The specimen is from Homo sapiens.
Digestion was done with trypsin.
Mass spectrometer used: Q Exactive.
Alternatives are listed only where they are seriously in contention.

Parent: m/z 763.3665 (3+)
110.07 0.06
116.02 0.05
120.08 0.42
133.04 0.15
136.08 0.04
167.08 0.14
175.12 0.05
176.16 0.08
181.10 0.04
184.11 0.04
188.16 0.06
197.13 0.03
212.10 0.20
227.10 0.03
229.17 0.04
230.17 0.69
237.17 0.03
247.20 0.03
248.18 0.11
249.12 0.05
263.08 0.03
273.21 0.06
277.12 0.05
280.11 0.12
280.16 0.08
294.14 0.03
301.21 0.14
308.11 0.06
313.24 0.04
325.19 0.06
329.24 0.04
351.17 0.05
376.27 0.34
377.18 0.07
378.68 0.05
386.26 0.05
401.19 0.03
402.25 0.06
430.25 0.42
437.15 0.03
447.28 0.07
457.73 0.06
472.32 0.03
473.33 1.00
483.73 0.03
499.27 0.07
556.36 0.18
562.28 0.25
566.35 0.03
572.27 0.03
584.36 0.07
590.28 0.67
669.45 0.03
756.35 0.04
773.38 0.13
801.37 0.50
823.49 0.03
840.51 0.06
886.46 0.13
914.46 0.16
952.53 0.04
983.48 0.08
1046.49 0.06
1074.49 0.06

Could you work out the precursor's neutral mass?
Applying (m/z − 1.00728) × 3 yields 2287.078 Da.

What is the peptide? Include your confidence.
(+229.16)-AEC(+57.02)PNLC(+57.02)FEGNLT(+79.97)PK(+229.16)
Certainty: 0.99

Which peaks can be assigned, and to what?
{"120.08": "imm. F", "133.04": "imm. C(cam)", "184.11": "internal PN-CO", "212.10": "internal PN", "230.17": "tag ion", "237.17": "y2++", "249.12": "internal FE-CO", "273.21": "a1+", "277.12": "internal FE", "280.11": "internal C(+57.02)F-CO", "301.21": "b1+", "308.11": "internal C(+57.02)F", "325.19": "internal PNL", "376.27": "y1+", "402.25": "a2+", "430.25": "b2+", "437.15": "internal C(+57.02)FE", "473.33": "y2+", "556.36": "y3-H3PO4+", "562.28": "a3+", "572.27": "b3-H2O+", "590.28": "b3+", "669.45": "y4-H3PO4+", "773.38": "a5+", "801.37": "b5+", "840.51": "y6-H3PO4+", "886.46": "a6+", "914.46": "b6+", "1046.49": "a7+", "1074.49": "b7+"}

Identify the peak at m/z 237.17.
The m/z 237.17 peak is y2++, meaning the last 2 residues (PK), charge 2+.